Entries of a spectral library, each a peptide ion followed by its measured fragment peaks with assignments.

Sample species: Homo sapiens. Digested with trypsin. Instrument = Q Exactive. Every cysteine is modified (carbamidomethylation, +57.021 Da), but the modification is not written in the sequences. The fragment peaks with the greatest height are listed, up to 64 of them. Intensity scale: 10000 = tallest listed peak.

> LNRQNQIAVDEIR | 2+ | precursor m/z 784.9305
```text
#1 1394.740   1207 = b12+
#2 1366.745   367 = a12+
#3 1361.641   1133
#4 1281.649   6894 = b11+
#5 1269.588   392
#6 1265.626   377
#7 1253.659   1105 = a11+
#8 1233.556   928
#9 1188.634   435
#10 1185.619   1878 = y10+
#11 1168.603   372 = y10-NH3+
#12 1152.611   9435 = b10+
#13 1135.579   378 = b10-NH3+
#14 1120.463   1731
#15 1111.530   805
#16 1085.468   425
#17 1077.446   362
#18 1057.563   1962 = y9+
#19 1042.524   1158
#20 1037.587   1362 = b9+
#21 982.492   813
#22 943.527   426 = y8+
#23 938.517   1197 = b8+
#24 920.485   361
#25 867.479   1172 = b7+
#26 815.464   1559 = y7+
#27 776.417   4994 = p-NH3++
#28 775.921   1071 = p-H2O++
#29 754.384   3337
#30 745.367   1107
#31 702.378   2970 = y6+
#32 671.365   1094 = y11++
#33 668.355   959
#34 662.850   907 = y11-NH3++
#35 654.331   435
#36 631.339   815 = y5+
#37 532.273   1186 = y4+
#38 417.244   7289 = y3+
#39 388.291   462
#40 384.235   1098 = b3+
#41 343.160   502
#42 315.166   397
#43 303.177   843
#44 302.771   753
#45 288.202   10000 = y2+
#46 271.176   1377 = y2-NH3+
#47 246.156   966
#48 244.092   850
#49 229.118   895
#50 228.134   945 = b2+
#51 226.118   885
#52 215.139   1297
#53 201.123   2141
#54 201.087   928
#55 199.180   1166
#56 183.113   1033
#57 175.119   9933 = y1+
#58 173.128   1761
#59 171.113   1599 = int(AV)
#60 158.092   1470 = y1-NH3+
#61 147.113   2524
#62 143.118   1562 = int(AV-CO)
#63 136.075   3003
#64 130.086   1755
```
Confidence in the match: 99%